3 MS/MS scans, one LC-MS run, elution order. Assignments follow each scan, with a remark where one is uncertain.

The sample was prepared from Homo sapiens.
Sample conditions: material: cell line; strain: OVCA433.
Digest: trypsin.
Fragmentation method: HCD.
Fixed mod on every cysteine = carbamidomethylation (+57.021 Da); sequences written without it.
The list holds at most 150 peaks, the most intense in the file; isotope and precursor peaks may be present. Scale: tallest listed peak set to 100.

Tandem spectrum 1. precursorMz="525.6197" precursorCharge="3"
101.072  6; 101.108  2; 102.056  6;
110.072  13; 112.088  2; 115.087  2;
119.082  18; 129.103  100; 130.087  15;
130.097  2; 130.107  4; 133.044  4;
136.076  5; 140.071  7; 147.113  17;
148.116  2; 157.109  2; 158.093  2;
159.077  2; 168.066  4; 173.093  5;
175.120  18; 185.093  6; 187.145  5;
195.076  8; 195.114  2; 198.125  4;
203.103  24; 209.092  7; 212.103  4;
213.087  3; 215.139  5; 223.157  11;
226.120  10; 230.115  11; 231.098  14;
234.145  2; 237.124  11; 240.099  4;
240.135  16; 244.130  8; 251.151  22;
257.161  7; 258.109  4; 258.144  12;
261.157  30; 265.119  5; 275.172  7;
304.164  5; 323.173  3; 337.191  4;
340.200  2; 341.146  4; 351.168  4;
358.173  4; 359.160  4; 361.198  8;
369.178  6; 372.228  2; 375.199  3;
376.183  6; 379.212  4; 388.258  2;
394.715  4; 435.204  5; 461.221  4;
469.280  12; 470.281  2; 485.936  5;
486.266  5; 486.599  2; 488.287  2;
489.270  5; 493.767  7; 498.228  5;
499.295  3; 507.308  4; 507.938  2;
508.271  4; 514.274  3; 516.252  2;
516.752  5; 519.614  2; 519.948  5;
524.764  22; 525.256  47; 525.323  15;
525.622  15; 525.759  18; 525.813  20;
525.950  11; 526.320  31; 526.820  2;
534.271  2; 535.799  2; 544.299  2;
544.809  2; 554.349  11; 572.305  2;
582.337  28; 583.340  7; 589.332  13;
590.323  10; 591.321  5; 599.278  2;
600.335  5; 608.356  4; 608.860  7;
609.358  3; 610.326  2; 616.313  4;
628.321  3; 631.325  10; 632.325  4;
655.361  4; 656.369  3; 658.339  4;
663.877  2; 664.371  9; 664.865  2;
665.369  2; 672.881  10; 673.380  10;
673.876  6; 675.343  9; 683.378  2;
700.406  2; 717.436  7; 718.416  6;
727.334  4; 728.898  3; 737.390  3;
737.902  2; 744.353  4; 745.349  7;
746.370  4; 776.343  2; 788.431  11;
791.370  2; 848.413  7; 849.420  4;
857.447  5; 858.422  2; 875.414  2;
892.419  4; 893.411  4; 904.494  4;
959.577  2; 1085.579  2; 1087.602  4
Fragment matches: 101.07 (immonium Q); 101.11 (immonium K); 102.06 (immonium E); 129.10 (y1-H2O); 130.09 (y1-NH3); 130.11 (y1-H2O 13C); 147.11 (y1); 148.12 (y1 13C); 212.10 (b2-H2O); 213.09 (b2-NH3); 230.12 (b2); 244.13 (b4++); 261.16 (y2); 341.15 (b3-H2O); 358.17 (y3-H2O); 359.16 (b3); 376.18 (y3); 489.27 (y4); 519.61 (precursor-H2O+++); 519.95 (precursor-NH3+++); 525.62 (precursor+++); 535.80 (y9-H2O++); 544.81 (y9++); 572.31 (y5-H2O); 590.32 (y5); 599.28 (b5-NH3); 600.34 (b10++); 608.86 (y10++); 609.36 (y10++ 13C); 664.37 (y11-H2O++); 673.38 (y11++); 673.88 (y11++ 13C); 700.41 (y6-H2O); 718.42 (y6); 727.33 (b6-NH3); 728.90 (y12-NH3++); 737.39 (y12++); 744.35 (b6); 857.45 (b7)
Possible sequences:
- TQEKEQIKTLN[+0.9840]NK (75%)
- TQ[+0.9840]EKEQIKTLNNK (10%)
- TQEKEQIKTLNNK with an M+1 precursor (5%)
From protein: Keratin, type II cytoskeletal 8 (KRT8, P05787) | Residues: 89-101 | Measured neutral mass: 1573.837 Da

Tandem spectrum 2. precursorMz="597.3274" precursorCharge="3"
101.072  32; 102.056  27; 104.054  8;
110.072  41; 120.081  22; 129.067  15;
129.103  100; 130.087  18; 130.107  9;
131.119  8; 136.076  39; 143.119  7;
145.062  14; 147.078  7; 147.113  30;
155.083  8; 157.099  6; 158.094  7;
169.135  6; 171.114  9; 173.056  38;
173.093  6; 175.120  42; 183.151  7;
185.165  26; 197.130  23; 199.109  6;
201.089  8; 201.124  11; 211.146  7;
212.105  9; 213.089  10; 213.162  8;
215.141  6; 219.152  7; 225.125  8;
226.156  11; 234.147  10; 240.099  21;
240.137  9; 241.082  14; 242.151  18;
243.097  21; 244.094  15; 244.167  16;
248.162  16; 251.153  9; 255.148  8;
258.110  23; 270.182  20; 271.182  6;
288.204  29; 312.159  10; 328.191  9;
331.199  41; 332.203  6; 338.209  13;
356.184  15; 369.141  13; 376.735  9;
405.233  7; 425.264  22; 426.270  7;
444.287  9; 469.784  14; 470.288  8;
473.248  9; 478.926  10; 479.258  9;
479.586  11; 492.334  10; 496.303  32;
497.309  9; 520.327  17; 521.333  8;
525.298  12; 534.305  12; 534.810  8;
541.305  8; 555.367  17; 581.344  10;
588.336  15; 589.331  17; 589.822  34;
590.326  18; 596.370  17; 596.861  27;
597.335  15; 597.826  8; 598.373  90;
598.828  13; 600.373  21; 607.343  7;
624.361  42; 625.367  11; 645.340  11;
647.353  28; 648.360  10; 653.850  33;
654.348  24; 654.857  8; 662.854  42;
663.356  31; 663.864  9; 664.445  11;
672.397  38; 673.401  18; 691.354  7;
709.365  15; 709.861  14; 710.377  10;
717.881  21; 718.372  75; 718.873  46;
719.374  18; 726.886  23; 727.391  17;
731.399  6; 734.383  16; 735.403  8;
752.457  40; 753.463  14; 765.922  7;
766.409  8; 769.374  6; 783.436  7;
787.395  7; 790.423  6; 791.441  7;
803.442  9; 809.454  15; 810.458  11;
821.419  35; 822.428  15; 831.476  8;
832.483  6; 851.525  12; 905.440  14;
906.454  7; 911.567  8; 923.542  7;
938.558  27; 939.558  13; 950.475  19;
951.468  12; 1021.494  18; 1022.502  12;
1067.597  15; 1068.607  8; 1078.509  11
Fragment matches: 101.07 (immonium Q); 102.06 (immonium E); 110.07 (immonium H); 158.09 (y1-NH3); 175.12 (y1); 197.13 (a2); 225.13 (b2); 288.20 (y2); 338.21 (b3); 376.74 (y6++); 425.26 (y3); 426.27 (y3 13C); 469.78 (y8++); 470.29 (y8++ 13C); 496.30 (y4); 497.31 (y4 13C); 525.30 (y9-H2O++); 534.31 (y9++); 534.81 (y9++ 13C); 589.33 (y10-H2O++); 589.82 (y10-NH3++); 590.33 (y10-NH3++ 13C); 624.36 (y5); 625.37 (y5 13C); 653.85 (y11-H2O++); 654.35 (y11-H2O++ 13C); 662.85 (y11++); 663.36 (y11++ 13C); 717.88 (y12-H2O++); 718.37 (y12-NH3++); 718.87 (y12-NH3++ 13C); 719.37 (y12-NH3++ 13C2); 726.89 (y12++); 727.39 (y12++ 13C); 752.46 (y6); 753.46 (y6 13C); 783.44 (y13++); 851.53 (y7); 938.56 (y8); 939.56 (y8 13C); 1021.49 (b9-NH3); 1022.50 (b9-NH3 13C); 1067.60 (y9); 1068.61 (y9 13C)
Possible sequences:
- [-17.0265]-QLLQEQESVKQAHLR (99%)
Error: +6.8 ppm | From protein: Desmoplakin (DSP, P15924) | Residues: 1667-1681 | Measured neutral mass: 1788.960 Da

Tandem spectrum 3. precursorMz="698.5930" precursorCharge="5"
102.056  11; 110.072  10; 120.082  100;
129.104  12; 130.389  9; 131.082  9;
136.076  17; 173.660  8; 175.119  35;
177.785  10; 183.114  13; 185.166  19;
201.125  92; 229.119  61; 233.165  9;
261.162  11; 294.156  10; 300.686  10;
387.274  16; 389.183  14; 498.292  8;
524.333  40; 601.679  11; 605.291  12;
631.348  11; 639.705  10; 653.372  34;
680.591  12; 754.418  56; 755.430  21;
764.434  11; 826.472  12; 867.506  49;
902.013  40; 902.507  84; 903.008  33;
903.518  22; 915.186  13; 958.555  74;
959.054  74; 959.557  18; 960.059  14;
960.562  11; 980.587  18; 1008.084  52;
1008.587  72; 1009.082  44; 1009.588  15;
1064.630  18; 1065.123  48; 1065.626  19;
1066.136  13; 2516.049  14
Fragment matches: 102.06 (immonium E); 110.07 (immonium H); 120.08 (immonium F); 175.12 (y1); 201.13 (a2); 229.12 (b2); 233.17 (LF-CO internal); 261.16 (LF internal); 387.27 (y3); 524.33 (y4); 601.68 (y14+++); 653.37 (y5); 754.42 (y6); 764.43 (y12++); 867.51 (y7); 902.01 (y14++); 902.51 (y14++ 13C); 903.01 (y14++ 13C2); 958.56 (y15++); 959.05 (y15++ 13C); 959.56 (y15++ 13C2); 960.06 (y15++ 13C3); 980.59 (y8); 1008.08 (y16++); 1008.59 (y16++ 13C); 1009.08 (y16++ 13C2); 1009.59 (y16++ 13C3); 1064.63 (y17++)
Possible sequences:
- VESAQSEQKNLFLVIFQRFIMILTEHLVR (90%)
Error: +7.8 ppm | From protein: Nuclear cap-binding protein subunit 1 (NCBP1, Q09161) | Residues: 699-727 | Measured neutral mass: 3487.929 Da